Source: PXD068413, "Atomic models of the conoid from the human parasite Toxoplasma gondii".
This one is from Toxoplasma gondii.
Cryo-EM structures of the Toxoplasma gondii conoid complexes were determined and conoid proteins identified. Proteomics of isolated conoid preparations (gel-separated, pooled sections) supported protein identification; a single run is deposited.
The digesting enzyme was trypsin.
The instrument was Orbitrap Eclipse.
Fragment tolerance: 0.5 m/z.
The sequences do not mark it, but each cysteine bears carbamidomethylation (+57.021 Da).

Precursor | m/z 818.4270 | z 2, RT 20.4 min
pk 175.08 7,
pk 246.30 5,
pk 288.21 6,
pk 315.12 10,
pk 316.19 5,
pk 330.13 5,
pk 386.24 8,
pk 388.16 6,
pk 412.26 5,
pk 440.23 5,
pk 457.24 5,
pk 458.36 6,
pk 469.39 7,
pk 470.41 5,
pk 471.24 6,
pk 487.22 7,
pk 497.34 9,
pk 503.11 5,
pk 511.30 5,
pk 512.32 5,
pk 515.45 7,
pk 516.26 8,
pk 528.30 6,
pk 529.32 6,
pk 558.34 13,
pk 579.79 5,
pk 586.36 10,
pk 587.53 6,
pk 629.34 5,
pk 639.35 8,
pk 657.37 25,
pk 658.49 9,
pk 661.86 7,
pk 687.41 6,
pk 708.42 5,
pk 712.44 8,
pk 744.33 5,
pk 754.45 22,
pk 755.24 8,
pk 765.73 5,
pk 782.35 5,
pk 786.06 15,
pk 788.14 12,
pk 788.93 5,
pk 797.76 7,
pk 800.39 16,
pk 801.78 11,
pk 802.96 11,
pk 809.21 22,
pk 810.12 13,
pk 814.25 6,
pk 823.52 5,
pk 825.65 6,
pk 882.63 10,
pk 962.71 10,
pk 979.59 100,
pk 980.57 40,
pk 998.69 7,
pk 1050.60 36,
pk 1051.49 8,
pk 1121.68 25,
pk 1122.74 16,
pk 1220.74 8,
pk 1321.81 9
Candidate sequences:
1) KGETVAAPGAPEAGAGPR, 0.99
Formula: C69H114N22O24; Precursor mass error: +1.1 ppm; Share of listed intensity explained: 56%; Cleavages seen: 8 of 17; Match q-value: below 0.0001; Order not shown by the fragments: K1-E3, P8-E12, G14-P17
Fragment matches: {"979.59": "y11", "980.57": "y11 isotope", "1050.60": "y12", "1121.68": "y13", "657.37": "y7 or b7", "754.45": "y8 or b8", "1122.74": "y13 isotope", "558.34": "a6", "882.63": "b10 or y10", "586.36": "b6", "315.12": "b3", "1321.81": "y15", "497.34": "b5-H2O", "639.35": "y7-H2O or b7-H2O", "1051.49": "y12 isotope", "1220.74": "y14", "515.45": "b5", "175.08": "y1", "528.30": "y6", "440.23": "y5-NH3", "457.24": "y5", "629.34": "a7", "511.30": "y6-NH3"}